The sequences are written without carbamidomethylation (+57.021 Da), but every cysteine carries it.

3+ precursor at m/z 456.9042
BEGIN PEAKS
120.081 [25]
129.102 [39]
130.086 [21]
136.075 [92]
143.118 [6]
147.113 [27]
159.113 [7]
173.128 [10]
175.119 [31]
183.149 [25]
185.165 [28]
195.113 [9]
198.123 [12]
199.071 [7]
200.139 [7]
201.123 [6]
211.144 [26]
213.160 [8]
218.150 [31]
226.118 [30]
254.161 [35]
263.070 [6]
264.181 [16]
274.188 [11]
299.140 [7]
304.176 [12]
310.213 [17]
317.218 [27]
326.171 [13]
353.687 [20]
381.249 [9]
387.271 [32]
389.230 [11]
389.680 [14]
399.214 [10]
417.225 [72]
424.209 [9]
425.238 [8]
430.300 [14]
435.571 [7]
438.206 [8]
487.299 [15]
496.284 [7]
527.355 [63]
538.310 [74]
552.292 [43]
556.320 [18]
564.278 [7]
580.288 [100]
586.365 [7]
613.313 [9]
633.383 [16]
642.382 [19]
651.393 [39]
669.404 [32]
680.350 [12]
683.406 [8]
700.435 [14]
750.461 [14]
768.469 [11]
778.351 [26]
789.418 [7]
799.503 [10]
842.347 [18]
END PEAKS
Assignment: RPYYM[+15.9949]DPLVAK (prob. 99%)
Mods: oxidation on M5; Calculated monoisotopic mass: 1367.6908 Da; Bond coverage: 9 of 10; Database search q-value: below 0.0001; Protein match: ATP-dependent Clp protease proteolytic subunit (KIW84_030541, A0A9D5AWC5); Protein's organism: Pisum sativum; Neutral mass: 1367.691 Da
Peaks accounted for: y1 = 147.11; y2 = 218.15; y3 = 317.22; y3^2 = 159.11; y4 = 430.30; y5 = 527.36; y5^2 = 264.18; y6 = 642.38; y7 = 789.42; b2 = 254.16; b3 = 417.23; b4 = 580.29; b6 = 842.35; y1-H2O = 129.10; y1-NH3 = 130.09; y2-H2O = 200.14; y2-NH3 = 201.12; b3-H2O = 399.21; b6-CH4SO = 778.35; a3 = 389.23; a4 = 552.29; p-CH4SO^3 = 435.57; internal PL-CO = 183.15; internal LV-CO = 185.17; internal PL = 211.14; internal LV = 213.16; internal M[+15.9949]D = 263.07; internal PLV = 310.21; internal DPL = 326.17; internal PLVA = 381.25; internal DPLV = 425.24; imm(Y) = 136.08

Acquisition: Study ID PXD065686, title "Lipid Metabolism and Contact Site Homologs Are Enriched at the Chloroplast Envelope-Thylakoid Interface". Sample origin: Lathyrus oleraceus. Sample details: material: chloroplast membrane fraction; extract: sucrose gradient membrane fraction, in-gel tryptic digest. The digesting enzyme was trypsin. Analysis was carried out on Orbitrap Eclipse.